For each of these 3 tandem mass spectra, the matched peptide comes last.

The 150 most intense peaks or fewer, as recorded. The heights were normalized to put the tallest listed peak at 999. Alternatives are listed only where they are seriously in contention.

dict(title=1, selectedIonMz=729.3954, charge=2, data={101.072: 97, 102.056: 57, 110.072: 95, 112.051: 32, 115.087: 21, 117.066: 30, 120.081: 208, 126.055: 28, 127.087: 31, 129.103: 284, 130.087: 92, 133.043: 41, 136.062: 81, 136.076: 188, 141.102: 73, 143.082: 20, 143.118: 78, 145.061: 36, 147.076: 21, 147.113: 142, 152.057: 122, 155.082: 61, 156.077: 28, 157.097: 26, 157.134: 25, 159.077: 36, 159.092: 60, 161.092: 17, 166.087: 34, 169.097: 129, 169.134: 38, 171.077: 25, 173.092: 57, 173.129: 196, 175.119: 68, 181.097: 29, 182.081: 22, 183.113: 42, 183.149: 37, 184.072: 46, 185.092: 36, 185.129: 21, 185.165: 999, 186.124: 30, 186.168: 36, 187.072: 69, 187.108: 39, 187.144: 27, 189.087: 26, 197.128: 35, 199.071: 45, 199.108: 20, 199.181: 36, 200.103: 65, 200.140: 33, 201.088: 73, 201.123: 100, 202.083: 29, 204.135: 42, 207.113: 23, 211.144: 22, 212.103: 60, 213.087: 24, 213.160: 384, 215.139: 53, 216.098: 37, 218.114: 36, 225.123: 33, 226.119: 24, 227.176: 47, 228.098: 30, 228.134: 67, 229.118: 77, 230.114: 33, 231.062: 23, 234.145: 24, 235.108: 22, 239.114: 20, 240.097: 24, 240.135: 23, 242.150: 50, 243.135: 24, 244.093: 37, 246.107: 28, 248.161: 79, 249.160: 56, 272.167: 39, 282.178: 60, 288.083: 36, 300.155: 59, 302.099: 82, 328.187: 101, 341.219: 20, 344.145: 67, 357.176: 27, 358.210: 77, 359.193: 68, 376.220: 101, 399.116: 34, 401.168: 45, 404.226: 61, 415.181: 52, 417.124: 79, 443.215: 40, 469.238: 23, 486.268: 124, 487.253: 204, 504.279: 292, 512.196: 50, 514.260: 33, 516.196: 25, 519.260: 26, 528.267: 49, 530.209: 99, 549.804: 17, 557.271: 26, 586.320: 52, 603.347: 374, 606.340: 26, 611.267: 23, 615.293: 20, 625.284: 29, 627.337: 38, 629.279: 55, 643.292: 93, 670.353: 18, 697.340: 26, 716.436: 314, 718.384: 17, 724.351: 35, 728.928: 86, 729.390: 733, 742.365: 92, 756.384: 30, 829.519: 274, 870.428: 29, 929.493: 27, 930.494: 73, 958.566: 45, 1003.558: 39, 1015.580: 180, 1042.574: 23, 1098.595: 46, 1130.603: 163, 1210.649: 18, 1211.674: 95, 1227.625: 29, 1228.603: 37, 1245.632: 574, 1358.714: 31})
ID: VLDDGELLVQQTK, near certain, 99%
Ion assignments: 101.072 [immonium Q], 102.056 [immonium E], 129.103 [y1-H2O], 130.087 [y1-NH3], 147.113 [y1], 159.077 [internal-GE-CO], 185.165 [a2], 186.168 [a2 13C], 187.072 [internal-GE], 199.181 [internal-LL-CO], 200.140 [internal-VQ-CO], 201.123 [internal-LD-CO], 212.103 [internal-QT-H2O], 213.160 [b2], 215.139 [internal-EL-CO], 225.123 [internal-EL-H2O], 227.176 [internal-LL], 228.134 [internal-VQ], 229.118 [internal-LD], 230.114 [internal-QT], 231.062 [internal-DD], 243.135 [internal-EL], 248.161 [y2], 288.083 [internal-DDG], 300.155 [internal-GEL], 302.099 [internal-DGE], 328.187 [b3], 341.219 [internal-LVQ], 344.145 [internal-LDD], 358.210 [y3-H2O], 359.193 [y3-NH3], 376.220 [y3], 401.168 [internal-LDDG], 415.181 [internal-DGEL], 417.124 [internal-DDGE], 443.215 [b4], 486.268 [y4-H2O], 487.253 [y4-NH3], 504.279 [y4], 586.320 [y5-NH3], 603.347 [y5], 611.267 [b6-H2O], 629.279 [b6], 716.436 [y6], 724.351 [b7-H2O], 742.365 [b7], 829.519 [y7], 958.566 [y8], 1015.580 [y9], 1130.603 [y10], 1227.625 [y11-H2O], 1228.603 [y11-NH3], 1245.632 [y11], 1358.714 [y12]

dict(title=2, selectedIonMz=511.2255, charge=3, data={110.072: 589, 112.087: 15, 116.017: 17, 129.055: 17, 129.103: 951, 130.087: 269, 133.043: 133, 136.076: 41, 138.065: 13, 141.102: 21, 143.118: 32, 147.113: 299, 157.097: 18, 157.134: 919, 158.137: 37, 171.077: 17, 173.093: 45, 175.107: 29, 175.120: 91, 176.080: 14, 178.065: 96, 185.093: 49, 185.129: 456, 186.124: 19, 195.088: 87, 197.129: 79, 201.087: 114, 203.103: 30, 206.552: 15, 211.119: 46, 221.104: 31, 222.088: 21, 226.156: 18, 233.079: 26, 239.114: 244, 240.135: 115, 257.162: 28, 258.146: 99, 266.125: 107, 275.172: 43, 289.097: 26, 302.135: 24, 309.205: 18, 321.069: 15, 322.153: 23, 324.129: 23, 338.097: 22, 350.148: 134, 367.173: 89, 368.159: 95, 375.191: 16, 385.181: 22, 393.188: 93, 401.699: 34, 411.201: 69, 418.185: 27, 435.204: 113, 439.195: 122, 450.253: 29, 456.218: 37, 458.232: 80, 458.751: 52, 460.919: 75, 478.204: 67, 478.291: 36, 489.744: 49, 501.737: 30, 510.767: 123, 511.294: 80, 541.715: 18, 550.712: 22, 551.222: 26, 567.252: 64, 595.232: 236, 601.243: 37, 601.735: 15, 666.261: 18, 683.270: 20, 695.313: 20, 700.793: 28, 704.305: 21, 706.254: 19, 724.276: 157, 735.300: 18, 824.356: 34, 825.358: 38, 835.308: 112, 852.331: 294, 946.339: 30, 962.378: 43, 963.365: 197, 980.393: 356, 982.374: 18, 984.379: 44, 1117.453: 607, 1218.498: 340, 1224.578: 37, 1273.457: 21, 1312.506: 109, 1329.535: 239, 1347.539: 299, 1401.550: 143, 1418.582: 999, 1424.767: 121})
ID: LAETHQQEC[Carbamidomethyl]C[Carbamidomethyl]QK, near certain, 99%
Ion assignments: 110.072 [immonium H], 129.103 [y1-H2O], 130.087 [y1-NH3], 133.043 [immonium C(cam)], 147.113 [y1], 157.134 [a2], 158.137 [a2 13C], 173.093 [internal-AE-CO], 185.129 [b2], 201.087 [internal-AE], 211.119 [internal-TH-CO], 221.104 [internal-TH-H2O], 239.114 [internal-TH], 257.162 [y2-H2O], 258.146 [y2-NH3], 266.125 [internal-HQ], 275.172 [y2], 289.097 [internal-C[Carbamidomethyl]Q], 302.135 [internal-AET], 321.069 [internal-C[Carbamidomethyl]C[Carbamidomethyl]], 350.148 [internal-ETH-H2O], 367.173 [internal-THQ], 368.159 [internal-ETH], 435.204 [y3], 439.195 [internal-AETH], 550.712 [y8-NH3^2], 595.232 [y4], 601.243 [y9-NH3^2], 700.793 [y11-H2O^2], 724.276 [y5], 835.308 [y6-NH3], 852.331 [y6], 962.378 [y7-H2O], 963.365 [y7-NH3], 980.393 [y7], 1117.453 [y8], 1218.498 [y9], 1329.535 [y10-H2O], 1347.539 [y10], 1401.550 [y11-NH3], 1418.582 [y11]

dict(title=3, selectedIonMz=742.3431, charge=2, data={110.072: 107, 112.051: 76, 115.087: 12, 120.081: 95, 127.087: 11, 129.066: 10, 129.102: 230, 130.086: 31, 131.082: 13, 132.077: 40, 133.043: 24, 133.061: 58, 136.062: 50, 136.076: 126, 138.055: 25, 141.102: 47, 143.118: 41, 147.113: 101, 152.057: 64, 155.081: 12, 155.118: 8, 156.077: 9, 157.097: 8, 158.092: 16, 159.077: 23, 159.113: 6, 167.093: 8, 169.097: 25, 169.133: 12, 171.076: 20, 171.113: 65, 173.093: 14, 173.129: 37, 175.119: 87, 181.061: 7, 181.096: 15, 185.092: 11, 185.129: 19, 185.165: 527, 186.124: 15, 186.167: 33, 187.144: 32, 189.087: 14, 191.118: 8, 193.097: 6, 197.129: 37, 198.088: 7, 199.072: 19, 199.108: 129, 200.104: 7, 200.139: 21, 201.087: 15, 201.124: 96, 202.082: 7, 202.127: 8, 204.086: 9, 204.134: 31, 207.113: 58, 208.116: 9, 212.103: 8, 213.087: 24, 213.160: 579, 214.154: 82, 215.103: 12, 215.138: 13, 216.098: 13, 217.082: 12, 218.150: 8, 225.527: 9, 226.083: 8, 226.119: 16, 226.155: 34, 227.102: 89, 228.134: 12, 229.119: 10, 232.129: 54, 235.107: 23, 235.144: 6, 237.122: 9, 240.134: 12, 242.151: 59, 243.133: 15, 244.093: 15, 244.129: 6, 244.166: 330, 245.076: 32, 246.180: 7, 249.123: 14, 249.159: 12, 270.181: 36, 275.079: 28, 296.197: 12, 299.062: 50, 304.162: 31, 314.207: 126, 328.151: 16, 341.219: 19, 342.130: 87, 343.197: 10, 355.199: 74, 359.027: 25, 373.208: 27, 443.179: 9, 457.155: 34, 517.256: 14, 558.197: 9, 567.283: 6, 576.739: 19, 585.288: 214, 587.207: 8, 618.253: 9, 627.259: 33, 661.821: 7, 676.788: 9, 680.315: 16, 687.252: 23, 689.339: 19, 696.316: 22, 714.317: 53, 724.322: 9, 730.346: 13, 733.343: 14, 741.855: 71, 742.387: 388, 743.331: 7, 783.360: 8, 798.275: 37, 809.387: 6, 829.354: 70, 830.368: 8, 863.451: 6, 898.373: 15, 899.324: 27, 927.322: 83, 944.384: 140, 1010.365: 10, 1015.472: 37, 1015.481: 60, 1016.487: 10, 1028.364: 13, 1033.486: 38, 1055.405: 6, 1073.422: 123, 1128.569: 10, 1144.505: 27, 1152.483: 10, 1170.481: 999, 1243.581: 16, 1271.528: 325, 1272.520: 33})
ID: LVTPEDDEPDEPK, near certain, 99%
Ion assignments: 129.102 [y1-H2O], 130.086 [y1-NH3], 147.113 [y1], 171.113 [internal-TP-CO], 173.129 [internal-VT-CO], 181.096 [internal-TP-H2O], 185.092 [internal-PD-CO], 185.165 [a2], 186.167 [a2 13C], 199.108 [internal-TP], 201.124 [internal-VT], 202.127 [internal-VT 13C], 213.087 [internal-PD], 213.160 [b2], 217.082 [internal-ED-CO], 226.155 [y2-H2O], 227.102 [internal-PE], 244.166 [y2], 245.076 [internal-ED], 296.197 [b3-H2O], 314.207 [b3], 328.151 [internal-TPE], 342.130 [internal-PED], 355.199 [y3-H2O], 373.208 [y3], 443.179 [internal-TPED], 457.155 [internal-PEDD], 567.283 [y5-H2O], 576.739 [y10-H2O^2], 585.288 [y5], 627.259 [y11-H2O^2], 696.316 [y6-H2O], 733.343 [precursor-H2O^2], 829.354 [y7], 944.384 [y8], 1073.422 [y9], 1170.481 [y10], 1271.528 [y11], 1272.520 [y11 13C]

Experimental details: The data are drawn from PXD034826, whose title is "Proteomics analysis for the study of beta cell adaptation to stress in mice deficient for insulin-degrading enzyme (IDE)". The sample is from Mus musculus. Enzymatic digestion was performed using trypsin. The data come from timsTOF. Fragment peaks have been charge-reduced to 1+ wherever their charge could be determined.